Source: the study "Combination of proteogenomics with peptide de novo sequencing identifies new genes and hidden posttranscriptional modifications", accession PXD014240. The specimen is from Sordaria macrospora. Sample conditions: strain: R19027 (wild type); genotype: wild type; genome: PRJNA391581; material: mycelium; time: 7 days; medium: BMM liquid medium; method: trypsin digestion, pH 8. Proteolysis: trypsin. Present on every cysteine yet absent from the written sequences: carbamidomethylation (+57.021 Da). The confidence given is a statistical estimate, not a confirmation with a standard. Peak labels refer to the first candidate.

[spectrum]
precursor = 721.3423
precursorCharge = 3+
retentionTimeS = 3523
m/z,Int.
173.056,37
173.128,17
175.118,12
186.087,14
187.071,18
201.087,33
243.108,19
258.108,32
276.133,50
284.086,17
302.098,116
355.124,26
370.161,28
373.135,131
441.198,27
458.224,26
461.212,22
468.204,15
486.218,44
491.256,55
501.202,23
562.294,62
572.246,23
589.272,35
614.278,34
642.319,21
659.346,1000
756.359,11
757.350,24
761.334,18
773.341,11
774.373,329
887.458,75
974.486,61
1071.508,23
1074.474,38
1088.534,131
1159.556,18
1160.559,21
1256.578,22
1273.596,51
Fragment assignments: 173.056 (b2), 175.118 (y1), 186.087 (internal-NA), 187.071 (internal-GE), 201.087 (internal-EA), 243.108 (internal-QN), 258.108 (internal-GEA), 276.133 (internal-FQ), 284.086 (b3-H2O), 302.098 (b3), 355.124 (b4-H2O), 373.135 (b4), 458.224 (a5), 461.212 (internal-AFQN), 468.204 (b5-H2O), 486.218 (b5), 491.256 (y4), 562.294 (y5), 614.278 (b7), 642.319 (y6-NH3), 659.346 (y6), 756.359 (y7-H2O), 757.350 (y7-NH3), 774.373 (y7), 887.458 (y8), 974.486 (y9), 1071.508 (y10-NH3), 1074.474 (b11), 1088.534 (y10), 1159.556 (y11), 1160.559 (y11 M+1), 1256.578 (y12-NH3), 1273.596 (y12)
Peptide call: DGEALGAFQNANSIDPATNTR
Match probability: 0.99
Calculated monoisotopic mass: 2161.0036 Da | Error: +0.7 ppm | Matched intensity: 94% | Backbone bonds with an ion: 15 of 20 | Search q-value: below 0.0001 | Taxon: Sordaria macrospora | Precursor neutral mass: 2161.005 Da | Order not fixed by the main ion series: D1-G2, G6-A7, F8-Q9, T18-T20